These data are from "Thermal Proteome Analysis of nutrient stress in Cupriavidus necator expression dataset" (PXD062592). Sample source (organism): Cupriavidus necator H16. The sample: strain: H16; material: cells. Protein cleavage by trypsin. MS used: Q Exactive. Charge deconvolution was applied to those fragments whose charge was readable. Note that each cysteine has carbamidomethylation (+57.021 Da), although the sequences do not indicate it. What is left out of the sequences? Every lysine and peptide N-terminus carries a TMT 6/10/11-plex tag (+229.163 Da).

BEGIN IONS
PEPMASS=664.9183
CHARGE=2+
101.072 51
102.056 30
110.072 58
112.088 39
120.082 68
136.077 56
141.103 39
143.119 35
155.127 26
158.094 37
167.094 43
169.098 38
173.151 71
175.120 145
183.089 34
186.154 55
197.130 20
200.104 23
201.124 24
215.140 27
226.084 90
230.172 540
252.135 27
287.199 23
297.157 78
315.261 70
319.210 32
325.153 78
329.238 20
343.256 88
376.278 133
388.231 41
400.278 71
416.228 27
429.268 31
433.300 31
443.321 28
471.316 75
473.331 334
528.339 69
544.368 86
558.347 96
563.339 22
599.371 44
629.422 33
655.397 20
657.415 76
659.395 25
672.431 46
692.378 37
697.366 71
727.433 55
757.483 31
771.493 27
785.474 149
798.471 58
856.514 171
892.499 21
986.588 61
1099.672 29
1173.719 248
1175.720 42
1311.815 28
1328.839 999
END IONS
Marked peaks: 376.28 y1 +K, 473.33 y2 +P, 544.37 y3 +A, 672.43 y4 +Q, 771.49 y5 +V, 986.59 y8 +GAS, 343.26 b1 +L, 400.28 b2 +G, 471.32 b3 +A, 558.35 b4 +S, 657.42 b5 +V, 785.47 b6 +Q, 856.51 b7 +A, 655.40 y4-17, 315.26 a1, 443.32 a3, 629.42 a5, 757.48 a6, 1328.84 precursor, 297.16 int QAP, 101.07 Imm-Q, 230.17 tag ion
Likeliest peptide: LGASVQAPK, confident, 99%
Molecular formula: C54[13C]8H107N13[15N]2O16; Calculated monoisotopic mass: 1327.8229 Da; Intensity explained: 62%; Bond coverage: 8 of 8; Protein: NADH:flavin oxidoreductase / NADH oxidase family (H16_B1142, Q0K241); Position in protein: 341-349; Order not shown by the fragments: none